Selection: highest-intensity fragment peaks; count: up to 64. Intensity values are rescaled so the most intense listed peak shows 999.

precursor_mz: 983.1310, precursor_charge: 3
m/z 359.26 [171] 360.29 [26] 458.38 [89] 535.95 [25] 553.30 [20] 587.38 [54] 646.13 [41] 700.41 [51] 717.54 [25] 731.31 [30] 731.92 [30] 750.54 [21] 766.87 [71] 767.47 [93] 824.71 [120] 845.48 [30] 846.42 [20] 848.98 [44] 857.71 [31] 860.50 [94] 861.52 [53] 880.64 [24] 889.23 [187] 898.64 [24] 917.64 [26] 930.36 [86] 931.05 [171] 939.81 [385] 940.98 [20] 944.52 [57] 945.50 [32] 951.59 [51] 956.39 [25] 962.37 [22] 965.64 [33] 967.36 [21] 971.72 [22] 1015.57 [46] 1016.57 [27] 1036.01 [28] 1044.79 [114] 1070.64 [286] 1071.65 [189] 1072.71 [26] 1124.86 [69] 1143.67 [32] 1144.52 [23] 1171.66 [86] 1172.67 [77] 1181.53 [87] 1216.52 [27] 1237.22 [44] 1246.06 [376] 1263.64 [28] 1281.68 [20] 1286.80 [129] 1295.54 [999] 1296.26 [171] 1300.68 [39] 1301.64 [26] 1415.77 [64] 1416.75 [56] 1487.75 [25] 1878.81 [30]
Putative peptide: (+229.16)-AHDYEVAQM(+15.99)GNADETPIC(+57.02)LEVPSR
Confidence: 99%
Modifications: a TMT 6/10/11-plex tag on the N-terminus, oxidation on M9 and carbamidomethylation on C18
Theoretical neutral mass: 2946.3691 Da
Error: +0.7 ppm
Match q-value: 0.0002
Protein: Pogo transposable element with KRAB domain (POGK, Q9P215)
Taxon: Homo sapiens
Order not shown by the fragments: A1-D3, Y4-E5, M9-N11, P16-I17, P22-R24
Assignments:
m/z 359.26 [171][y3] 360.29 [26][y3 13C] 458.38 [89][y4] 535.95 [25][y9(2+)] 553.30 [20][b3] 587.38 [54][y5] 646.13 [41][n/a] 700.41 [51][y6] 717.54 [25][n/a] 731.31 [30][b11(2+)] 731.92 [30][n/a] 750.54 [21][n/a] 766.87 [71][b12(2+)] 767.47 [93][n/a] 824.71 [120][b13(2+)] 845.48 [30][b5] 846.42 [20][b5 13C] 848.98 [44][n/a] 857.71 [31][n/a] 860.50 [94][y7] 861.52 [53][y7 13C] 880.64 [24][n/a] 889.23 [187][b14(2+)] 898.64 [24][n/a] 917.64 [26][n/a] 930.36 [86][b15-18(2+)] 931.05 [171][n/a] 939.81 [385][b15(2+)] 940.98 [20][n/a] 944.52 [57][b6] 945.50 [32][b6 13C] 951.59 [51][n/a] 956.39 [25][n/a] 962.37 [22][n/a] 965.64 [33][n/a] 967.36 [21][n/a] 971.72 [22][n/a] 1015.57 [46][b7] 1016.57 [27][b7 13C] 1036.01 [28][n/a] 1044.79 [114][b17(2+)] 1070.64 [286][y9] 1071.65 [189][y9 13C] 1072.71 [26][n/a] 1124.86 [69][n/a] 1143.67 [32][b8] 1144.52 [23][b8 13C] 1171.66 [86][y10] 1172.67 [77][y10 13C] 1181.53 [87][b19(2+)] 1216.52 [27][n/a] 1237.22 [44][n/a] 1246.06 [376][b20(2+)] 1263.64 [28][n/a] 1281.68 [20][n/a] 1286.80 [129][n/a] 1295.54 [999][b21(2+)] 1296.26 [171][n/a] 1300.68 [39][y11] 1301.64 [26][y11 13C] 1415.77 [64][y12] 1416.75 [56][y12 13C] 1487.75 [25][n/a] 1878.81 [30][n/a]

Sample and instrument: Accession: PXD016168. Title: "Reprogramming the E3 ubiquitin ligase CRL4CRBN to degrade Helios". Taxonomy: Homo sapiens. Recorded for this sample: run type: fraction series; strain: Jurkat; material: cells; health: T-cell acute lymphoblastic leukemia cell line; time: 4 hours; tmt channels: vehicle (DMSO) x3, ALV1 1 µM, ALV2 1 µM; fraction: 24. Enzymatic digestion was performed using trypsin. Instrument and fragmentation method: Orbitrap Fusion Lumos, CID. Low-resolution MS/MS; allow 0.5 m/z on fragment masses.